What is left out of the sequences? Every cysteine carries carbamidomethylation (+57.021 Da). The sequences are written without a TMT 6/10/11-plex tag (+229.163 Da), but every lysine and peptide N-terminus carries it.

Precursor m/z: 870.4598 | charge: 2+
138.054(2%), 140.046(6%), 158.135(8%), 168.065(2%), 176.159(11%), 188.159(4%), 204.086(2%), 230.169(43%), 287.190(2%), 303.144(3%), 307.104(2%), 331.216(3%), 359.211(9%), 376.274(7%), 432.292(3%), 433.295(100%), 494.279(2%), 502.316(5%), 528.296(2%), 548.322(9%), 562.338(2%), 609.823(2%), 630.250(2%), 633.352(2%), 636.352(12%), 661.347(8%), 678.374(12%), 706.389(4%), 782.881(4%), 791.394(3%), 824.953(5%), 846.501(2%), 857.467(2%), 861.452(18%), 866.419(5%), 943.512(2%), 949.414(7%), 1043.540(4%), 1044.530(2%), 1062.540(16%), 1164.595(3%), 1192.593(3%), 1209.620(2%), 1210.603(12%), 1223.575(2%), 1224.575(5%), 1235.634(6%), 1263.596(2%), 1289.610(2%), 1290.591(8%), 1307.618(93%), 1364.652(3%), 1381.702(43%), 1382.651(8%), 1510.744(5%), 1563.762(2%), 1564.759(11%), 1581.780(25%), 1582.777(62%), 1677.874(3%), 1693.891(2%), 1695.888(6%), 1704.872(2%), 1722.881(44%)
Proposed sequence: EYRPVCGTDGK 0.99
Chemical formula: C69[13C]8H124N18[15N]2O23S | Calculated monoisotopic mass: 1738.9078 Da | Explained intensity: 58% | Backbone bonds with an ion: 8 of 10 | Protein: Kazal-like domain-containing protein (NEMVEDRAFT_v1g113651, A7SCV8) | Location: 173-183 | Taxon: Nematostella vectensis | Order not fixed by the main ion series: P4-V5, G7-T8
Assigned peaks: 376.27: y1; 433.30: y2; 548.32: y3; 706.39: y5; 866.42: y6; 1062.54: y8; 609.82: y9^2; 1381.70: y10; 359.21: b1; 678.37: b3; 1192.59: b8; 1307.62: b9; 1364.65: b10; 1044.53: y8-18; 661.35: b3-17; 857.47: b5-17; 1289.61: b9-18; 1290.59: b9-17; 331.22: a1; 494.28: a2; 1164.60: a8; 861.45: parent-18^2; 630.25: int PVCGTD; 230.17: tag ion

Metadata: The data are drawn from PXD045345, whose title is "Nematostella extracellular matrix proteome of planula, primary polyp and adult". The sample originates from Nematostella vectensis. The proteins underwent trypsin digestion. Mass spectrometer: Q Exactive.